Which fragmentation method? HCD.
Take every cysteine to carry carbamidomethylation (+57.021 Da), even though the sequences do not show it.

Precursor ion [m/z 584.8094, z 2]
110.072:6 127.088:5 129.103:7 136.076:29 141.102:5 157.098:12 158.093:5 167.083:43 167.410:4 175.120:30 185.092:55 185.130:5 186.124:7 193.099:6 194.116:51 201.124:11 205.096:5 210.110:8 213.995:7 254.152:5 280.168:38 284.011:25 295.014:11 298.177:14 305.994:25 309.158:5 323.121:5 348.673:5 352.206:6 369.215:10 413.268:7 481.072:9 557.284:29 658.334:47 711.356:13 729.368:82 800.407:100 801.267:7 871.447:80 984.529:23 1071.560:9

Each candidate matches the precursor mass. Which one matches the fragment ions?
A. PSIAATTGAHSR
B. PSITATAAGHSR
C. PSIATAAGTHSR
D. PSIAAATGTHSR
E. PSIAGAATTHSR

D: PSIAAATGTHSR. b and y ions that find a matching peak: 9 for A, 6 for B, 9 for C, 11 for D and 8 for E.

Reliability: 99%
Annotated peaks:
| m/z | ion |
|---|---|
| 175.120 | y_1 +R |
| 557.284 | y_5 |
| 658.334 | y_6 +T |
| 729.368 | y_7 +A |
| 800.407 | y_8 +A |
| 871.447 | y_9 +A |
| 984.529 | y_10 +I |
| 1071.560 | y_11 +S |
| 185.092 | b_2 +PS |
| 298.177 | b_3 +I |
| 369.215 | b_4 +A |
| 158.093 | y_1-NH3 |
| 711.356 | y_7-H2O |
| 167.083 | b_2-H2O |
| 280.168 | b_3-H2O |
| 157.098 | a_2 |
| 185.130 | internal IA |
| 201.124 | internal SI |
| 110.072 | imm H |